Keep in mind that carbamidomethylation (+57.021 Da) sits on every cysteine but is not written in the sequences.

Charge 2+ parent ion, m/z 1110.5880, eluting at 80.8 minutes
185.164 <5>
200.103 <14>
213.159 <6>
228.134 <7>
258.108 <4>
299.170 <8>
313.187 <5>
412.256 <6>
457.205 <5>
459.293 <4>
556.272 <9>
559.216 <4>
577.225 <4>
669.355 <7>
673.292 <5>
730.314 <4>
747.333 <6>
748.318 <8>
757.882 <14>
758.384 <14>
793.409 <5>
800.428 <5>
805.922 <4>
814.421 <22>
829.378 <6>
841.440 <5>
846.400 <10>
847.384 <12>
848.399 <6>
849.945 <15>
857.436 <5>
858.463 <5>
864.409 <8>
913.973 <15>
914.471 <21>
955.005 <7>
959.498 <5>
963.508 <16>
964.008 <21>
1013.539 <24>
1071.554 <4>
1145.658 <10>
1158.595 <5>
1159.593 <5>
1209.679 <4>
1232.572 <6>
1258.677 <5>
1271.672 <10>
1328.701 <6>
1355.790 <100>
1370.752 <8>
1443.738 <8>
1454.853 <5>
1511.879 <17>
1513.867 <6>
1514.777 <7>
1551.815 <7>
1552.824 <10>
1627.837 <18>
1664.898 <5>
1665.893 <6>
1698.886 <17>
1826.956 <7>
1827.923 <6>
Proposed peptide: AQEQVLSTRPFADALAQVLY
Chance of being right: 0.99
Chemical formula: C100H158N26O31; Theoretical neutral mass: 2219.1586 Da; Backbone bonds with an ion: 13 of 19; Protein: ATP synthase gamma chain (atpG, P17253); Neutral mass: 2219.161 Da; Peptide ends: one end was not made by the enzyme; Stretches of unproven order: A1-Q2, E3-Q4, S7-T8, P10-F11, V18-Y20
Fragment assignments: 200.103 -> b2, 258.108 -> internal-ADA, 299.170 -> internal-AQV, 313.187 -> internal-LAQ, 412.256 -> internal-LAQV, 457.205 -> b4, 556.272 -> b5, 669.355 -> b6, 757.882 -> b14^2, 758.384 -> b14^2 13C, 805.922 -> b15-17^2, 814.421 -> b15^2, 841.440 -> b16-17^2, 849.945 -> b16^2, 857.436 -> b8, 913.973 -> b17^2, 914.471 -> b17^2 13C, 955.005 -> b18-17^2, 963.508 -> y9, 1013.539 -> b9, 1328.701 -> b12, 1443.738 -> b13, 1514.777 -> b14, 1551.815 -> y14, 1552.824 -> y14 13C, 1627.837 -> b15, 1664.898 -> y15, 1665.893 -> y15 13C, 1698.886 -> b16, 1826.956 -> b17

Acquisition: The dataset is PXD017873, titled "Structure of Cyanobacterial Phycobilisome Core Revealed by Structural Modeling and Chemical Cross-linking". Taxonomy: Synechocystis sp. PCC 6803 substr. GT-S. Conditions of this sample: treatment: BS3 chemical cross-linking. The protease here was trypsin. Data acquired on Q Exactive HF.